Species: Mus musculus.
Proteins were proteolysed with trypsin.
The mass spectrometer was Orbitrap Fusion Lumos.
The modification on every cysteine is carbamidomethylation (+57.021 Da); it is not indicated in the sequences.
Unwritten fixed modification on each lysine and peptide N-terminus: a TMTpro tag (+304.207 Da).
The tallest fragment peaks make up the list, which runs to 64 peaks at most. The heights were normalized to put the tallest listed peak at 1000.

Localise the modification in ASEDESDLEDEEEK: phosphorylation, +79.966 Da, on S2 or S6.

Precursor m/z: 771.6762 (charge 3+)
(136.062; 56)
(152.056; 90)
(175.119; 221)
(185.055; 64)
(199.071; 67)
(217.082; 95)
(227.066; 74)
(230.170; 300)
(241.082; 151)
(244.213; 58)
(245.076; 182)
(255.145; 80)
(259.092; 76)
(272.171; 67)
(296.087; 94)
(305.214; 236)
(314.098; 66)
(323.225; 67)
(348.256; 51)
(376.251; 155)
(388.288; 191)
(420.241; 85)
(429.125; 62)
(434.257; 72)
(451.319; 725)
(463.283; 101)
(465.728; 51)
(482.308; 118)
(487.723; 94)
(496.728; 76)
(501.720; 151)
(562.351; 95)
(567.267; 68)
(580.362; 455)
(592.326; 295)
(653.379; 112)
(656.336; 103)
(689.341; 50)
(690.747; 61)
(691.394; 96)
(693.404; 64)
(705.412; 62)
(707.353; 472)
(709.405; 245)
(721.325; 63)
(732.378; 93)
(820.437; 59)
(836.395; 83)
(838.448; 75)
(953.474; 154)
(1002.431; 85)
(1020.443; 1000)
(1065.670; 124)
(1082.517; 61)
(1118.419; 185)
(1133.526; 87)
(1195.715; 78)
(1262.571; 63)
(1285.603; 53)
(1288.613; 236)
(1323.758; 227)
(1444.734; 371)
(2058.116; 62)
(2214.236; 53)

S6 is the modified position, so the peptide reads ASEDES(+79.97)DLEDEEEK. A fit to b2 at 463.283, b3 at 592.326 and b4 at 707.353 is obtained with S6 and not with S2.

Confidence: 99%
Peak identities: 1020.443 -> b7-98, 451.319 -> y1, 707.353 -> b4, 580.362 -> y2, 592.326 -> b3, 709.405 -> y3, 305.214 -> whole tag, 1118.419 -> b7, 245.076 -> int(ED), 376.251 -> b1, 953.474 -> y5, 241.082 -> int(EE-18), 463.283 -> b2, 691.394 -> y3-18, 562.351 -> y2-18, 217.082 -> int(SE), 1133.526 -> b8-98, 836.395 -> b5, 259.092 -> int(EE), 838.448 -> y4, 227.066 -> int(ED-18), 199.071 -> int(SE-18), 1262.571 -> b9-98, 1082.517 -> y6, 820.437 -> y4-18, 348.256 -> a1, 689.341 -> b4-18